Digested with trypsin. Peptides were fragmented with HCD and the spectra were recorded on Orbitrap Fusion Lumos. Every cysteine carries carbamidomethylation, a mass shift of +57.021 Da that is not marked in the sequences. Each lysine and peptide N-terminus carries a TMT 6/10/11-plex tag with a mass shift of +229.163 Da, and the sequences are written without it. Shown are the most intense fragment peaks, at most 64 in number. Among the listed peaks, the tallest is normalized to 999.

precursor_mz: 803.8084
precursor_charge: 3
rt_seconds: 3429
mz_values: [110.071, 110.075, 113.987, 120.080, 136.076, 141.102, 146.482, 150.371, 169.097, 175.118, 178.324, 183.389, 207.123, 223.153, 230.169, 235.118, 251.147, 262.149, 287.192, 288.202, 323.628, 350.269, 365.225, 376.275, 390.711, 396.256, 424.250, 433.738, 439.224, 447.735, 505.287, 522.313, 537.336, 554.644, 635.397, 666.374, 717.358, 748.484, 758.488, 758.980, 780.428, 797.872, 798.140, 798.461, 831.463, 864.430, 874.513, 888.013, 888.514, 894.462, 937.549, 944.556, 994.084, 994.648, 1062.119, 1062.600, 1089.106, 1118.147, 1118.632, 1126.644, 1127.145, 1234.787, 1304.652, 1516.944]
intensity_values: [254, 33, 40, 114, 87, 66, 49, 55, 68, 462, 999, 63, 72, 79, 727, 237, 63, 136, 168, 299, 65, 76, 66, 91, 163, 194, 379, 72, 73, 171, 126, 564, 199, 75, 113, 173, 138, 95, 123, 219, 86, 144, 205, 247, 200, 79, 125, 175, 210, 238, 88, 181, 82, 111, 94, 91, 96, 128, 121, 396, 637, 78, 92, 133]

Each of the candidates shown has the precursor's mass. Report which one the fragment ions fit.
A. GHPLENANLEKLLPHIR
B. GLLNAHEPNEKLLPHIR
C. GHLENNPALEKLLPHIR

The answer is C, GHLENNPALEKLLPHIR.

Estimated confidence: 99%
Peak labels: 110.071 [Imm-H] | 141.102 [internal PA-CO] | 169.097 [internal PA] | 175.118 [y1+] | 207.123 [internal PH-CO] | 230.169 [cleaved tag] | 235.118 [internal PH] | 287.192 [b1+] | 288.202 [y2+] | 390.711 [b5++] | 396.256 [a2+] | 424.250 [b2+] | 439.224 [b6-NH3++] | 447.735 [b6++] | 505.287 [y4-NH3+] | 522.313 [y4+] | 537.336 [b3+] | 635.397 [y5+] | 666.374 [b4+] | 748.484 [y6+] | 758.488 [y11++] | 780.428 [b5+] | 798.140 [precursor-NH3+++] | 831.463 [b11++] | 888.013 [b12++] | 888.514 [b12++ isotope] | 894.462 [b6+] | 944.556 [b13++] | 1062.119 [y16++] | 1118.147 [b16++] | 1234.787 [y8+]